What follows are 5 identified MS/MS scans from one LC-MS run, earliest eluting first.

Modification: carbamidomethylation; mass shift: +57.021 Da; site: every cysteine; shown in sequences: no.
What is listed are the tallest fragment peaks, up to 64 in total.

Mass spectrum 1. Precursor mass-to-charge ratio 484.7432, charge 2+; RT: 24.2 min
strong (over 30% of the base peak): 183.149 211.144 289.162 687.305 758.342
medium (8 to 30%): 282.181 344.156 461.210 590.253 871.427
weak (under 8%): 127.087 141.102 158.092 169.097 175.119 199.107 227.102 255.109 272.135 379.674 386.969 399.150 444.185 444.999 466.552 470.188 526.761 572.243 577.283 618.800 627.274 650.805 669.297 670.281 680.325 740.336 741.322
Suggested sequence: PLAPEGDNR
Probability: 0.99
Runners-up: n/a
Modifications: none | Mass error: -0.5 ppm | From protein: Noelin (OLFM1, Q99784) | Stretches of unproven order: G6-D7
Peak assignments:
175.119 y1
289.162 y2
461.210 y4
590.253 y5
687.305 y6
344.156 y6++
758.342 y7
379.674 y7++
871.427 y8
211.144 b2
282.181 b3
680.325 b7
158.092 y1-NH3
272.135 y2-NH3
444.185 y4-NH3
572.243 y5-H2O
669.297 y6-H2O
670.281 y6-NH3
740.336 y7-H2O
741.322 y7-NH3
183.149 a2
141.102 int(AP-CO)
169.097 int(AP)
199.107 int(PE-CO)
227.102 int(PE)
399.150 int(PEGD)

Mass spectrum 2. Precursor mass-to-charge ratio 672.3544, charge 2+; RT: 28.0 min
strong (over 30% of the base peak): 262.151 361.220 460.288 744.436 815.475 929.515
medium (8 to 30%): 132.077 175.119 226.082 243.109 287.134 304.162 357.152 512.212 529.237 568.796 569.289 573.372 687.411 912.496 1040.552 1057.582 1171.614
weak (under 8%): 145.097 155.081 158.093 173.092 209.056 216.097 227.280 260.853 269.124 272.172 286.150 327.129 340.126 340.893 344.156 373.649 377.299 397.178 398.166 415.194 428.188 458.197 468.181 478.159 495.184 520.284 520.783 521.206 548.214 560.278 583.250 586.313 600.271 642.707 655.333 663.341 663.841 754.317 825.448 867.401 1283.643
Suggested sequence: ATNQNAGNIVVSR
Probability: 0.99
Runners-up: n/a
Modifications: none | Mass error: -0.8 ppm | From protein: Noelin (OLFM1, Q99784) | Stretches of unproven order: A1-T2
Peak assignments:
175.119 y1
262.151 y2
361.220 y3
460.288 y4
573.372 y5
687.411 y6
744.436 y7
815.475 y8
929.515 y9
1057.582 y10
1171.614 y11
586.313 y11++
173.092 b2
287.134 b3
415.194 b4
529.237 b5
600.271 b6
158.093 y1-NH3
912.496 y9-NH3
1040.552 y10-NH3
520.284 y10-H2O++
520.783 y10-NH3++
155.081 b2-H2O
269.124 b3-H2O
398.166 b4-NH3
512.212 b5-NH3
583.250 b6-NH3
754.317 b8-NH3
867.401 b9-NH3
145.097 a2
663.841 parent-NH3++
216.097 int(TN)
243.109 int(NQ)
344.156 int(TNQ)
357.152 int(NQN)
428.188 int(NQNA)
458.197 int(TNQN)

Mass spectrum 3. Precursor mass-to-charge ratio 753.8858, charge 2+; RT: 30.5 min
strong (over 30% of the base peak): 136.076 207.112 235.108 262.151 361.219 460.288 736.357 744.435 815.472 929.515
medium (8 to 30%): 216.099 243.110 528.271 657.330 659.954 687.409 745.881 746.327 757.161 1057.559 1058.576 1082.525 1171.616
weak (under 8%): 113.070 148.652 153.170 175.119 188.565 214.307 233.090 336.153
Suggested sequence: YATNQNAGNIVVSR
Probability: 0.99
Runners-up: n/a
Modifications: none | Mass error: -1.1 ppm | From protein: Noelin (OLFM1, Q99784) | Stretches of unproven order: Y1-A2, N4-Q5, N9-I10
Peak assignments:
175.119 y1
262.151 y2
361.219 y3
460.288 y4
687.409 y6
744.435 y7
815.472 y8
929.515 y9
1171.616 y11
235.108 b2
336.153 b3
207.112 a2
216.099 int(TN)
243.110 int(NQ)
136.076 Imm-Y

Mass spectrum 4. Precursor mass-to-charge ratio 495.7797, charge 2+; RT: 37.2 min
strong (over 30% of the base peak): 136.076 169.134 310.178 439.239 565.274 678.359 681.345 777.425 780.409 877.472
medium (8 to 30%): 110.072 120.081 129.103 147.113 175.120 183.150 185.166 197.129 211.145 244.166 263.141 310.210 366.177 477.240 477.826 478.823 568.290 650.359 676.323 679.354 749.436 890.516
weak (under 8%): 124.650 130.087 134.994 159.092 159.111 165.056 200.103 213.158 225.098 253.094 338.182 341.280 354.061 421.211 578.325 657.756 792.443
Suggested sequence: IPVLEEYK
Probability: 0.98
Runners-up: n/a
Modifications: none | Mass error: +1.5 ppm | From protein: Noelin (OLFM1, Q99784) | Stretches of unproven order: L4-E6
Peak assignments:
147.113 y1
310.178 y2
681.345 y5
780.409 y6
877.472 y7
439.239 y7++
211.145 b2
310.210 b3
129.103 y1-H2O
130.087 y1-NH3
421.211 y3-H2O
183.150 a2
169.134 int(PV-CO)
197.129 int(PV)
136.076 Imm-Y

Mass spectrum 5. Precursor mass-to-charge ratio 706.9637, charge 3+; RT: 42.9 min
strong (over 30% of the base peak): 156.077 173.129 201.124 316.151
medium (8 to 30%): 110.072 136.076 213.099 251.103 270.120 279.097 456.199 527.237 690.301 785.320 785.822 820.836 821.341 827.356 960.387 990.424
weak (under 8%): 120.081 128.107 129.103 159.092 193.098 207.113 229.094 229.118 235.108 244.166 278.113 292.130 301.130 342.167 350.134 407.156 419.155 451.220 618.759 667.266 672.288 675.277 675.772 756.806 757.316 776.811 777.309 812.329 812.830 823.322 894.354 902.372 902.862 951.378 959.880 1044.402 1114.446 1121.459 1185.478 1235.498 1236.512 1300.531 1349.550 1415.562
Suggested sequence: SLDYAGYNNMYHYAWGGH
Probability: 0.99
Runners-up: n/a
Modifications: none | Mass error: +0.1 ppm | From protein: Noelin (OLFM1, Q99784) | Stretches of unproven order: S1-L2
Peak assignments:
156.077 y1
213.099 y2
270.120 y3
456.199 y4
527.237 y5
690.301 y6
827.356 y7
990.424 y8
1121.459 y9
1235.498 y10
1349.550 y11
675.277 y11++
756.806 y12++
785.320 y13++
820.836 y14++
902.372 y15++
959.880 y16++
201.124 b2
316.151 b3
776.811 y13-NH3++
812.329 y14-NH3++
951.378 y16-NH3++
173.129 a2
207.113 int(YA-CO)
229.094 int(NN)
229.118 int(LD)
235.108 int(YA)
251.103 int(DY-CO)
278.113 int(YN)
279.097 int(DY)
292.130 int(YAG)
301.130 int(YH)
350.134 int(DYA)
407.156 int(DYAG)
110.072 Imm-H
136.076 Imm-Y
159.092 Imm-W
675.772 y11++ iso1
785.822 y13++ iso1
812.830 y14-NH3++ iso1
821.341 y14++ iso1
1236.512 y10 iso1

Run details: The biological material was derived from Homo sapiens. Spectra were acquired by HCD fragmentation.